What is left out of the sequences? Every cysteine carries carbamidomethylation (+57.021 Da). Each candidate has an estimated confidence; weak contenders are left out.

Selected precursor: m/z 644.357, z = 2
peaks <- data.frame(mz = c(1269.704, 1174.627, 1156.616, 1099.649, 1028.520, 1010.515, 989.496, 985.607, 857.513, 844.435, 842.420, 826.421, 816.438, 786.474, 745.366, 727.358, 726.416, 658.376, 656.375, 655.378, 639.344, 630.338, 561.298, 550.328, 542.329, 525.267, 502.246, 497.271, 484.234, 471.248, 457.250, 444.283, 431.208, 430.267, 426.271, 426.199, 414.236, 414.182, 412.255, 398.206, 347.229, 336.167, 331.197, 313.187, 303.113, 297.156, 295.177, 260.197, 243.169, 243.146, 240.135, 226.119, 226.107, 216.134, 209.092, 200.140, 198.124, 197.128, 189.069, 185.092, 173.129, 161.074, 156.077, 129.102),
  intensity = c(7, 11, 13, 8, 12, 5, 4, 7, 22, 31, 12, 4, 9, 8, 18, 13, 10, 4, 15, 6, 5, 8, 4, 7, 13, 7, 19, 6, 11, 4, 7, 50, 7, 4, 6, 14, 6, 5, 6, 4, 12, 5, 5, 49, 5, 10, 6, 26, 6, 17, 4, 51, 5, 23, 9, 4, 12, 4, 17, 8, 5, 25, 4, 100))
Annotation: 161.074: a2; 185.092: internal-PS; 189.069: b2; 197.128: internal-VP; 198.124: internal-SK-H2O; 200.140: internal-KA; 216.134: internal-SK; 243.146: internal-NK; 243.169: y2-NH3; 260.197: y2; 295.177: internal-PSK-H2O; 303.113: b3; 313.187: internal-PSK; 347.229: y3; 412.255: internal-VPSK; 414.182: b4-NH3; 414.236: internal-AKDV; 426.271: y4-H2O; 431.208: b4; 444.283: y4; 471.248: b9 2+; 484.234: b5-H2O; 502.246: b5; 550.328: y10 2+; 630.338: b6; 658.376: y6; 727.358: b7-H2O; 745.366: b7; 786.474: y7; 816.438: a8; 826.421: b8-H2O; 844.435: b8; 857.513: y8; 985.607: y9; 1010.515: b10-H2O; 1028.520: b10; 1099.649: y10; 1156.616: b11
Leading candidate: GMNKAKDVPSKL 99%
Molecular formula: C55H98N16O17S
Monoisotopic mass: 1286.7017 Da
Explained intensity: 60%
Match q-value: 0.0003
Protein match: Probable 3-ketoacyl-CoA thiolase (hadb-1, P34255)
Position in protein: 157-168
Taxon: Caenorhabditis elegans
Observed mass: 1286.699 Da

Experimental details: Taxon: Caenorhabditis elegans. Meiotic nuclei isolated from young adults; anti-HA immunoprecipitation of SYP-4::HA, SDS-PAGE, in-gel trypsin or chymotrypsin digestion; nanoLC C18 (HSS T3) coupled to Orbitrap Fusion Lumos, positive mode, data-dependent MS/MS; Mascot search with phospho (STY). Sample conditions: strain: syp-4::ha(ie29); gfp::cosa-1(meIs8); genotype: HA-tagged SYP-4, GFP-tagged COSA-1; material: meiotic nuclei from germline; time: young adult (48 hours after L1); medium: peptone-enriched nematode growth medium with E. coli OP50; treatment: bait: anti-HA antibody (SYP-4::HA); extract: anti-HA immunoprecipitation, in-gel digestion. Proteins were digested with chymotrypsin.